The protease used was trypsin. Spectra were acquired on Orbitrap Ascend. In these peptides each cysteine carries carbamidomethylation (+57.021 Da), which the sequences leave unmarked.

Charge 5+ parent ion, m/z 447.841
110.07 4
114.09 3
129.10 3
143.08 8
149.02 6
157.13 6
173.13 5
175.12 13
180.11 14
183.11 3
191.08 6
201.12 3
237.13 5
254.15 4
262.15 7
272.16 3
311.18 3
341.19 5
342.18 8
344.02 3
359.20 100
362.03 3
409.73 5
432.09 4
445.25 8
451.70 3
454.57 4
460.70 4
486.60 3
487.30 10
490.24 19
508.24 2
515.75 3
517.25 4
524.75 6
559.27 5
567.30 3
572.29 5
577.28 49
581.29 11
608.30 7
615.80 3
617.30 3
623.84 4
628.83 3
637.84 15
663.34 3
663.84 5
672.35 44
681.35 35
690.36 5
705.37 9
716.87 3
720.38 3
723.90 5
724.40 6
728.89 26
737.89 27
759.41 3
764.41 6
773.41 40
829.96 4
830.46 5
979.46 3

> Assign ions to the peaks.
| m/z | ion |
|---|---|
| 175.12 | y1 |
| 262.15 | y2 |
| 359.20 | y3 |
| 180.11 | y3^2+ |
| 490.24 | y4 |
| 577.28 | y5 |
| 690.36 | y6 |
| 524.75 | b9^2+ |
| 581.29 | b10^2+ |
| 637.84 | b11^2+ |
| 681.35 | b12^2+ |
| 454.57 | b12^3+ |
| 737.89 | b13^2+ |
| 773.41 | b14^2+ |
| 829.96 | b15^2+ |
| 341.19 | y3-H2O |
| 342.18 | y3-NH3 |
| 559.27 | y5-H2O |
| 672.35 | y6-H2O |
| 515.75 | b9-H2O^2+ |
| 572.29 | b10-H2O^2+ |
| 628.83 | b11-H2O^2+ |
| 728.89 | b13-H2O^2+ |
| 764.41 | b14-H2O^2+ |
| 173.13 | internal-LS-CO |
| 183.11 | internal-LS-H2O |
| 201.12 | internal-LS |
| 237.13 | internal-VH |
| 254.15 | internal-SLA-H2O |
| 272.16 | internal-SLA |
| 110.07 | H immonium |
| 830.46 | b15^2+ 13C |

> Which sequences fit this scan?
1. KVHIN(deam)GCHTLLSLALSMPSR, 0.90

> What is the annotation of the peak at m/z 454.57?
The signal at m/z 454.57 corresponds to b12^3+, namely the first 12 residues (KVHINGCHTLLS), charge 3+.